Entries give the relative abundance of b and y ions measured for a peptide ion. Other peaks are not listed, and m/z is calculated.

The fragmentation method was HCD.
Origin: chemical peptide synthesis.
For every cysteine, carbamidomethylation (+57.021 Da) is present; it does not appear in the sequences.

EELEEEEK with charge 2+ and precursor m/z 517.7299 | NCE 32
<pre>
- 147.113 [170] "y1"
- 259.092 [370] "b2"
- 276.155 [300] "y2"
- 372.177 [80] "b3"
- 388.687 [180] "y6^2+"
- 405.198 [190] "y3"
- 501.219 [40] "b4"
- 534.241 [769] "y4"
- 630.262 [20] "b5"
- 663.283 [999] "y5"
- 776.367 [759] "y6"
- 905.410 [60] "y7"
</pre>

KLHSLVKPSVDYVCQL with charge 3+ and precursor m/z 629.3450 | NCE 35
<pre>
- 132.102 [739] "y1"
- 242.186 [110] "b2"
- 260.160 [260] "y2"
- 379.245 [360] "b3"
- 420.191 [200] "y3"
- 466.277 [140] "b4"
- 545.343 [160] "b10^2+"
- 579.361 [250] "b5"
- 602.856 [689] "b11^2+"
- 678.430 [759] "b6"
- 684.388 [999] "b12^2+"
- 733.922 [380] "b13^2+"
- 806.525 [290] "b7"
- 813.937 [100] "b14^2+"
</pre>

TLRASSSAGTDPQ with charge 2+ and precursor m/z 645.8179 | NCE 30
<pre>
- 147.076 [150] "y1"
- 244.129 [999] "y2"
- 359.156 [100] "y3"
- 371.240 [20] "b3"
- 517.225 [10] "y5"
- 529.309 [10] "b5"
- 572.783 [10] "b12^2+"
- 588.262 [20] "y6"
- 616.341 [20] "b6"
- 703.373 [30] "b7"
- 774.410 [50] "b8"
- 831.432 [20] "b9"
- 932.480 [80] "b10"
- 1047.506 [739] "b11"
</pre>

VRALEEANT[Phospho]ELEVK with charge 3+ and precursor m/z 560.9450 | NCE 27
<pre>
- 147.113 [380] "y1"
- 246.181 [370] "y2"
- 256.177 [60] "b2"
- 285.174 [70] "b5^2+"
- 349.695 [230] "b6^2+"
- 375.224 [210] "y3"
- 385.214 [170] "b7^2+"
- 440.298 [190] "b4"
- 456.707 [90] "y7^2+"
- 488.308 [420] "y4"
- 492.226 [80] "y8^2+"
- 569.341 [549] "b5"
- 617.350 [300] "y5"
- 698.383 [999] "b6"
- 769.420 [529] "b7"
- 798.365 [90] "y6"
- 883.463 [180] "b8"
- 912.407 [190] "y7"
- 983.445 [100] "y8"
</pre>

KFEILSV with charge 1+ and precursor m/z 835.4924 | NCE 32
<pre>
- 205.118 [90] "y2"
- 276.171 [190] "b2"
- 318.202 [60] "y3"
- 405.213 [519] "b3"
- 518.297 [999] "b4"
- 631.381 [759] "b5"
- 718.413 [300] "b6"
</pre>

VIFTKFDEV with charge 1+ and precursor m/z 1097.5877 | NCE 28
<pre>
- 213.160 [470] "b2"
- 360.228 [559] "b3"
- 461.276 [809] "b4"
- 589.371 [420] "b5"
- 637.319 [799] "y5"
- 736.439 [999] "b6"
- 738.367 [659] "y6"
- 851.466 [909] "b7"
- 885.435 [609] "y7"
- 980.509 [909] "b8"
- 998.519 [130] "y8"
</pre>